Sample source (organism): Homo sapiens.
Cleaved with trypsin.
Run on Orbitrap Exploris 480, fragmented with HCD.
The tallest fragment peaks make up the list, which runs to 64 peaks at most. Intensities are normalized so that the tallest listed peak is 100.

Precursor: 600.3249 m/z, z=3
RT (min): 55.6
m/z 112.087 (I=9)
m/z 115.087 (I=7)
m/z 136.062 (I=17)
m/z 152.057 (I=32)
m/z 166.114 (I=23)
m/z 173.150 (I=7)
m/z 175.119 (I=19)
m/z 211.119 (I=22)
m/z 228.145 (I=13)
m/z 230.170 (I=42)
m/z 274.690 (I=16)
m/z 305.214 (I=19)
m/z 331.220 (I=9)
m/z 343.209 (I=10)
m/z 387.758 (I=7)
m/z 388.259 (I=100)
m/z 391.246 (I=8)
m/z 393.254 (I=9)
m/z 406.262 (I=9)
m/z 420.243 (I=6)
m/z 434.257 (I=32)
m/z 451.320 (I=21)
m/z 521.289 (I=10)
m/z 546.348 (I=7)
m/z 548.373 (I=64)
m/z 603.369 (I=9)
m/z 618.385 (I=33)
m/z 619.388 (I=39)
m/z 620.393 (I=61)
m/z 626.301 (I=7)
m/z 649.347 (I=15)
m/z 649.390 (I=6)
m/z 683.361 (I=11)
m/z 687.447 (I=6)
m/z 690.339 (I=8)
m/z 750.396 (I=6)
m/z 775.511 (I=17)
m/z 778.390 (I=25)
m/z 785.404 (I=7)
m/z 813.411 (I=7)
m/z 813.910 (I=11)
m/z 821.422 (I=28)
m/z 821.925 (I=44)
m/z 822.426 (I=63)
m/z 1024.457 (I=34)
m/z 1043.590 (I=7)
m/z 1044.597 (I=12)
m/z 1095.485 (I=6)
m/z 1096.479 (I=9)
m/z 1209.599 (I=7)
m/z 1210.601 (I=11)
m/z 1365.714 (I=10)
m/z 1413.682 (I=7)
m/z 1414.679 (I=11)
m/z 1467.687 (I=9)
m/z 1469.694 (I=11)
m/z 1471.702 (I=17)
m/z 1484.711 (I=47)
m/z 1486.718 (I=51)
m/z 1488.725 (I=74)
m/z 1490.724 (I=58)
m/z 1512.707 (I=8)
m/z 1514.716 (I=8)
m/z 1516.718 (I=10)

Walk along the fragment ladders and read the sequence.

Since the precursor at m/z 600.3249 has charge 3+, its neutral mass is 1797.953 Da.

We read the y series from the C-terminus, starting from water plus a proton (19.018):
y1 451.320: +432.302 = K(+304.21)
y2 548.373: +97.053 = P
y4 775.511: +227.138 = a gap (could be A + R, or L/I + N, or Q + V, in either order)
y 1365.714: +590.203 = a gap (residues unknown)
The whole peptide (MH+) lies 433.25 above the last y ion, matching E with the terminal +304.21

The b series is read from the N-terminus and starts from a proton (1.007):
b1 434.257: +433.250 = E with the terminal +304.21
b2 521.289: +87.032 = S
b3 649.347: +128.058 = Q
b4 778.390: +129.043 = E
b6 1024.457: +246.067 = a gap (could be D + M, in either order)
b7 1095.485: +71.028 = A
Step from the last b ion to MH+ less water: 685.46 = a gap (residues unknown)

Between the cleavages of b 1095.485 and y 548.373, by the precursor mass: 156.11 = R

The steps fix (tmtpro)-ESQE<246.067>ARPK(tmtpro), where a mass stands for residues that they leave open.

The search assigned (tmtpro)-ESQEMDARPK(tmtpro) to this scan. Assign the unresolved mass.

The gap of 246.067 is MD, calculated 246.067.
Its calculated mass is 1797.954 Da, and the precursor gives 1797.953.

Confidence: 99%
Fragment assignments: 388.259 (y4++), 548.373 (y2+), 1024.457 (b6+), 434.257 (b1+), 778.390 (b4+), 451.320 (y1+), 305.214 (whole tag), 775.511 (y4+), 274.690 (y2++), 649.347 (b3+), 683.361 (y9++), 521.289 (b2+), 1365.714 (y9+), 112.087 (R-NH3 immonium), 406.262 (a1+), 626.301 (b8++), 750.396 (a4+), 687.447 (y3-NH3+), 1095.485 (b7+)